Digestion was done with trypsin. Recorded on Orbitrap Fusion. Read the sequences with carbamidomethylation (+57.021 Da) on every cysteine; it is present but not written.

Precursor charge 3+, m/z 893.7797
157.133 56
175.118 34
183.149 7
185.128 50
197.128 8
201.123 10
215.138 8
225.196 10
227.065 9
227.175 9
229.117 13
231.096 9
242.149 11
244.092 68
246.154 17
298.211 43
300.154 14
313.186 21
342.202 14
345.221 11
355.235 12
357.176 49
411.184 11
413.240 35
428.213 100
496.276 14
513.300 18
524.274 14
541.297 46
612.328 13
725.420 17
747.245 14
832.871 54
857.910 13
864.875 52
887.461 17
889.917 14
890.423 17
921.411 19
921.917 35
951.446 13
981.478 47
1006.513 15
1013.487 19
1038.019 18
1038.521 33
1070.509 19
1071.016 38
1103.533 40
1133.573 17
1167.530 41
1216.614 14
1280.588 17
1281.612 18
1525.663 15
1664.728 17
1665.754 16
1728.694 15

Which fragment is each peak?
175.118 -> y1 +R, 246.154 -> y2 +A, 345.221 -> y3 +V, 951.446 -> y8, 1167.530 -> y10 +SE, 864.875 -> y15^2, 921.411 -> y16^2 +L, 1013.487 -> y18^2 +AI, 185.128 -> b2 +AL, 313.186 -> b3 +Q, 428.213 -> b4 +D, 541.297 -> b5 +I, 725.420 -> b7 +IA, 887.461 -> y8-64, 1103.533 -> y10-64, 1216.614 -> y11-64, 1664.728 -> y15-64, 832.871 -> y15-64^2, 981.478 -> y18-64^2, 411.184 -> b4-17, 524.274 -> b5-17, 157.133 -> a2, 513.300 -> a5, 298.211 -> int(IIA), 342.202 -> int(DII), 355.235 -> int(AILG), 357.176 -> int(LQD), 413.240 -> int(DIIA), 921.917 -> y16^2 M+1

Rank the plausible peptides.
ALQDIIAILGM(+15.99)DELSEDDKM(+15.99)TVAR (99%)

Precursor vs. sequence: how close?
Since the calculated m/z is 893.7787, the error works out to +1.1 ppm.